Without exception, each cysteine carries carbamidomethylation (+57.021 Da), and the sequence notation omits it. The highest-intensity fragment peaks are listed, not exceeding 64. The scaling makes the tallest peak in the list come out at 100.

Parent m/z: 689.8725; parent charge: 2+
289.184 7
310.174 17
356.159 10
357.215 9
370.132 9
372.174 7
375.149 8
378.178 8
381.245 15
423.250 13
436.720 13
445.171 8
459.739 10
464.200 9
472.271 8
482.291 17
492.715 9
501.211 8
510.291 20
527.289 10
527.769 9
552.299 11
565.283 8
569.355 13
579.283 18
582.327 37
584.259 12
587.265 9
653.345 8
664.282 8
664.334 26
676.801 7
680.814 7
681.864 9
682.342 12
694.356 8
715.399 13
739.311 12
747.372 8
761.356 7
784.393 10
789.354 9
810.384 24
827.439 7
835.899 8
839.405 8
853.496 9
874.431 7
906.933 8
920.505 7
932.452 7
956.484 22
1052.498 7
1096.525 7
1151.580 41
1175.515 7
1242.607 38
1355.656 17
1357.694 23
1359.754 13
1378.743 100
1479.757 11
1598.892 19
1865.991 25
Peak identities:
m/z 310.17: y_2
m/z 423.25: y_3
m/z 552.30: y_4
m/z 810.38: y_6
m/z 1151.58: y_9
m/z 569.36: b_5
m/z 827.44: b_7
m/z 956.48: b_8
m/z 1378.74: precursor
Best candidate: KVLDLEEEIYK
ID confidence: high, 99%
PTMs: none; Molecular formula: C63H103N13O21; Precursor mass error: -6.3 ppm; Explained intensity: 28%; Source protein: Cilia- and flagella- associated protein 210 (Cfap210, A0JLY1); Residues: 114-124; Species: Mus musculus; Observed mass: 1377.730 Da

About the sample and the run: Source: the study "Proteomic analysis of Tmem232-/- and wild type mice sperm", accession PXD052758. Organism: Mus musculus. The study asks how loss of the transmembrane protein TMEM232 causes immotile, malformed sperm and male infertility in mice. Sperm from caudal epididymides of three Tmem232 knockout and three wild-type adult mice were compared by TMT-labelled quantitative proteomics. The sample: material: sperm from caudal epididymis; time: 8 weeks old; multiplexed genotypes: Tmem232 knockout and wild type. Cleavage enzyme: trypsin. The instrument was timsTOF Pro. Peaks come from MaxQuant's processed lists, in which most multiply charged fragments are given as 1+.